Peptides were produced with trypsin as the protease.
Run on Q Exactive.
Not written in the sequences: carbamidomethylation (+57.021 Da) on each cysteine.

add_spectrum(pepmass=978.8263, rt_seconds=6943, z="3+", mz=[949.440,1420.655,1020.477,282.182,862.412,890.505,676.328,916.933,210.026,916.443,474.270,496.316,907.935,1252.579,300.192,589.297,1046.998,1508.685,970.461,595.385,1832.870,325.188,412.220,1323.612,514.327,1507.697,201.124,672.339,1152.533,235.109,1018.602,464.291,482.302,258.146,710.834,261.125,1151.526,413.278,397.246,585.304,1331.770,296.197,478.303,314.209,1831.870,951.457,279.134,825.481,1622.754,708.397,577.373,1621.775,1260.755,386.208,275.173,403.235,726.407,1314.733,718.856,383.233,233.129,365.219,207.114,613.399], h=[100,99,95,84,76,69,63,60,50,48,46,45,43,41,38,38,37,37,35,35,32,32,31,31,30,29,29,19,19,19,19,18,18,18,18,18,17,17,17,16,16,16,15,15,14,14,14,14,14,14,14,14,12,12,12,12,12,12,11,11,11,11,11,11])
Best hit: VTVITVTEPYPLNSPATMASWSDAQQK - 99%
PTMs: none; Elemental formula: C130H204N32O43S; Explained intensity: 68%; Backbone bonds with an ion: 19 of 26; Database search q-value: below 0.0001
Fragment annotation: y2 275.173, y3 403.235, y4 474.270, y5 589.297, y6 676.328, y7 862.412, y8 949.440, y9 1020.477, y10 1151.526, y11 1252.579, y12 1323.612, y13 1420.655, y13^2 710.834, y14 1507.697, y17 1831.870, y17^2 916.443, b2 201.124, b3 300.192, b4 413.278, b5 514.327, b6 613.399, y2-NH3 258.146, y3-NH3 386.208, y17-NH3^2 907.935, y21-H2O^2 1152.533, b3-H2O 282.182, b5-H2O 496.316, b6-H2O 595.385, b8-H2O 825.481, int. PY-CO 233.129, int. PY 261.125, int. TVI-H2O 296.197, int. TVI 314.209, int. PLN 325.188, int. PLNS 412.220, int. PYPLN 585.304, int. PYPLNS 672.339